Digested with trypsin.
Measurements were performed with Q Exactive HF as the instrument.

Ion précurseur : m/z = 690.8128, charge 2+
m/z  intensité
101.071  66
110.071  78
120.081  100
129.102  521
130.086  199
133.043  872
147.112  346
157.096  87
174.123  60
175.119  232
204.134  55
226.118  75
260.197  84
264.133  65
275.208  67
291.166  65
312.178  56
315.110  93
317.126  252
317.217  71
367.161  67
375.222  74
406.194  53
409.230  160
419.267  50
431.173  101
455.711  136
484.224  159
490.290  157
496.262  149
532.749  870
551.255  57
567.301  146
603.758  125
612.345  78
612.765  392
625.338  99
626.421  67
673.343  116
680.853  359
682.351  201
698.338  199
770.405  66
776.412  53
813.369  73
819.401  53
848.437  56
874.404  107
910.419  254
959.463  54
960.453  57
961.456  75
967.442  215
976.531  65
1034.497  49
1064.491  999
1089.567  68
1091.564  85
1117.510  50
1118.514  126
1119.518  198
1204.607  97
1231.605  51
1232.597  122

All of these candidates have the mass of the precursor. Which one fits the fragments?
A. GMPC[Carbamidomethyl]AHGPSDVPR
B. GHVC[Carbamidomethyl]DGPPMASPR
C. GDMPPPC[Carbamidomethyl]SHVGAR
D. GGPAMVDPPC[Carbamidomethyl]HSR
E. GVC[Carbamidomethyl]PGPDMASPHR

E; GVC[Carbamidomethyl]PGPDMASPHR.

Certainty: 99%
Peak labels:
175.119: y1
312.178: y2
409.230: y3
496.262: y4
567.301: y5
698.338: y6
813.369: y7
910.419: y8
455.711: y8++
967.442: y9
484.224: y9++
1064.491: y10
532.749: y10++
612.765: y11++
157.096: b2
317.126: b3
603.758: b12++
129.102: a2
315.110: int(C[Carbamidomethyl]PG)
367.161: int(PGPD)
110.071: imm(H)
133.043: imm(C(cam))